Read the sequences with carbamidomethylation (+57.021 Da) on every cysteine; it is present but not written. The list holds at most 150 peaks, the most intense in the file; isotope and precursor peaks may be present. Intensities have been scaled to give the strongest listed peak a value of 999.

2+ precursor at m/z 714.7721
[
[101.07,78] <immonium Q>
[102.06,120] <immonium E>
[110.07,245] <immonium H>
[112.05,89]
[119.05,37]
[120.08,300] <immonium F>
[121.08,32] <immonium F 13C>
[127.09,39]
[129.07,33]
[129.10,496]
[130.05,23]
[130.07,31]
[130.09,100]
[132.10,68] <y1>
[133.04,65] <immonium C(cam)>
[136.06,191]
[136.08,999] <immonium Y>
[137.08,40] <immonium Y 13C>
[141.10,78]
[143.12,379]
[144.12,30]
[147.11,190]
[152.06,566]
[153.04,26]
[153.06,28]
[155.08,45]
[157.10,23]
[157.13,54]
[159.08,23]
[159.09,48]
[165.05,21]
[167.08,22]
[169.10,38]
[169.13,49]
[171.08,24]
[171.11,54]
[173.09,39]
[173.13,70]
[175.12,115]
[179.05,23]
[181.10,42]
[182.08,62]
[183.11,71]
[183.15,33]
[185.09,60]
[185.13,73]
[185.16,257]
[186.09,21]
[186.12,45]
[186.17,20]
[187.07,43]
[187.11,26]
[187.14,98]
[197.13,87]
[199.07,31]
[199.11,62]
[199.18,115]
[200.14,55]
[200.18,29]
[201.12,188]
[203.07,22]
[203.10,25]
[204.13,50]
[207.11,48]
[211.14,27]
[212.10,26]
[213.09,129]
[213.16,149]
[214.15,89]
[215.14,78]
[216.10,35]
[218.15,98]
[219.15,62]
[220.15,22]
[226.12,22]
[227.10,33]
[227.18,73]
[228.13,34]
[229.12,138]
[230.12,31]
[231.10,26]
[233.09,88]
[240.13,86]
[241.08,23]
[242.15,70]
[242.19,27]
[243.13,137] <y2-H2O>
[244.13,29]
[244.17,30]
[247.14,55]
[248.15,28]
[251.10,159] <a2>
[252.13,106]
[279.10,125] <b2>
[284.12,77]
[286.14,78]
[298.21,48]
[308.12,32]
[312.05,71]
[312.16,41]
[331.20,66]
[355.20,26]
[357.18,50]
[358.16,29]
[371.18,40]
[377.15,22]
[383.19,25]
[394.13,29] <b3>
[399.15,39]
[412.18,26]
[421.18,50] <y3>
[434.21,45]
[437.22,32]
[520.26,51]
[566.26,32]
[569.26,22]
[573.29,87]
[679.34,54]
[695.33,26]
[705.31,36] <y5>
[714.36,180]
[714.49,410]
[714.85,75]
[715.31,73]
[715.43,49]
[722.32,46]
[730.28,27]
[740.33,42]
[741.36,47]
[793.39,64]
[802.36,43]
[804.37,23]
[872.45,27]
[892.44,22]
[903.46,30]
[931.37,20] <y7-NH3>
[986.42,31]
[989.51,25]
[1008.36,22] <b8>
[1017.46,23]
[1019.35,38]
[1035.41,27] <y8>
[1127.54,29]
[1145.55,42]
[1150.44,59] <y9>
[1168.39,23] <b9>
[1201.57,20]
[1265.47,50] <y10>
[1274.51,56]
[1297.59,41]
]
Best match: YDDSQDHFCEL (low)
Observed mass: 1427.530 Da

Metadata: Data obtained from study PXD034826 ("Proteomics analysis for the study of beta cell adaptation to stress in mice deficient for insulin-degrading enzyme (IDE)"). The sample was sourced from Mus musculus. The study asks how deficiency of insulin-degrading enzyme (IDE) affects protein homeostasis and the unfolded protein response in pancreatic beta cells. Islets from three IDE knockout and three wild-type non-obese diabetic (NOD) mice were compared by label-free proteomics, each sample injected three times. Recorded for this sample: strain: NOD; material: pancreatic islets. The protease used was trypsin. The instrument in this experiment was timsTOF. These are deconvoluted peaks, so an ion of higher charge, the precursor included, can appear at its 1+ m/z.